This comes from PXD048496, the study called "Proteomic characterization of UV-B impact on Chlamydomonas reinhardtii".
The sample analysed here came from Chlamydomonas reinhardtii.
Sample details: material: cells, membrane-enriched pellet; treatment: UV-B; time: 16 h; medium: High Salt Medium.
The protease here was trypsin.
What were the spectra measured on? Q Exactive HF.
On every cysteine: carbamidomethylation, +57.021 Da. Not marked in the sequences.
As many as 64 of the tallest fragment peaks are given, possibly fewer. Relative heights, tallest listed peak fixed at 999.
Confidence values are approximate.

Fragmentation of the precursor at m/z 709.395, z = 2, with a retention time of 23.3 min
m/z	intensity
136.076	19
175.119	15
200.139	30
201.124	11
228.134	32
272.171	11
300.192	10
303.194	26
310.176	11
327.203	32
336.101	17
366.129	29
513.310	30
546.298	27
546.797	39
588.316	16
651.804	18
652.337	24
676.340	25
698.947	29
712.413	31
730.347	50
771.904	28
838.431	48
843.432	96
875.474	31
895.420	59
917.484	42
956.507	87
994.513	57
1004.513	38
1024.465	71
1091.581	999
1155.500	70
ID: NLVPGVSVYGEKR
ID confidence: 99%
Lower-ranked matches: none in contention
Chemical formula: C63H104N18O19 | Calculated mass: 1416.7725 Da | Cleavages seen: 6 of 12 | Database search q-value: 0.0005 | Protein: rRNA 2'-O-methyltransferase fibrillarin (CHLRE_02g077300v5, A8IA86) | Measured neutral mass: 1416.775 Da
Peak annotations: 175.119 (y1) | 652.337 (y5) | 838.431 (y7) | 994.513 (y9) | 1091.581 (y10) | 546.298 (y10^2+) | 228.134 (b2) | 327.203 (b3) | 310.176 (b3-17) | 200.139 (a2) | 136.076 (imm. Y)